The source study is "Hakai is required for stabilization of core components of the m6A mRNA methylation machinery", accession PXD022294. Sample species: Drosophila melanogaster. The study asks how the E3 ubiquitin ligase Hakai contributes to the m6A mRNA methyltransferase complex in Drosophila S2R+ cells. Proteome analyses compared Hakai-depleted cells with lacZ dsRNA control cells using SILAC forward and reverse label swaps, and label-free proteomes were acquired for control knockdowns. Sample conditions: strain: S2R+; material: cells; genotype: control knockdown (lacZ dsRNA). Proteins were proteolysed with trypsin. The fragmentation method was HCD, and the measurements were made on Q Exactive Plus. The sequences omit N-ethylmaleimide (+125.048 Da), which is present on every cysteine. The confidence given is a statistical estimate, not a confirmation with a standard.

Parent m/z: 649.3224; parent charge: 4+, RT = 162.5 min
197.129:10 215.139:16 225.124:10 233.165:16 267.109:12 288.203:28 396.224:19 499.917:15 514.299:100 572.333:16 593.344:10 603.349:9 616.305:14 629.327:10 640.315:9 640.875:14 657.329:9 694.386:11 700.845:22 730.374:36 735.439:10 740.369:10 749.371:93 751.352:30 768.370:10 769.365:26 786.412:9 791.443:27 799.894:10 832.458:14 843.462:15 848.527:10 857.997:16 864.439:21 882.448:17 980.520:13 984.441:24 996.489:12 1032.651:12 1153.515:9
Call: ELQHFNINTPSGFEHITDPELR [0.99]
Formula: C115H172N32O37; Matched intensity: 65%; Protein match: Transcription factor (stwl, Q24156); Residues: 650-671; Species: Drosophila melanogaster; Order taken from the database: E1-N6, G12-E14, P19-E20, L21-R22
Peak assignments: 215.139 a2, 225.124 b2-H2O, 267.109 int(EH), 288.203 y2, 499.917 y13+++, 514.299 y4, 629.327 y5, 657.329 y11++, 700.845 y12++, 730.374 y6, 740.369 y13-H2O++, 749.371 y13++, 751.352 b6-H2O, 769.365 b6, 799.894 y14++, 843.462 y7, 864.439 b7-H2O, 882.448 b7, 980.520 y8, 996.489 b8